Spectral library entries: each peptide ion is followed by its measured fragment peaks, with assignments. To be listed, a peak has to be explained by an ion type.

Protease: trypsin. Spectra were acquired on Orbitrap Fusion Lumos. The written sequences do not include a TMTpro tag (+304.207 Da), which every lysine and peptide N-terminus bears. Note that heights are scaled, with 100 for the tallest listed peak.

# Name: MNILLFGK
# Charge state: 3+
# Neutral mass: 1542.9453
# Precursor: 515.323
120.080;26 imm. F
205.097;1 int. FG
227.174;1 int. IL
305.214;4 intact tag
328.209;3 y_3 2+
408.259;2 a_1
436.254;12 b_1
451.319;17 y_1
508.340;75 y_2
522.301;3 a_2
550.297;90 b_2
635.385;25 a_3
655.408;48 y_3
663.380;100 b_3
748.469;4 a_4
768.492;17 y_4
776.464;50 b_4
889.547;9 b_5
$$$$
Confidence: almost certain, 99%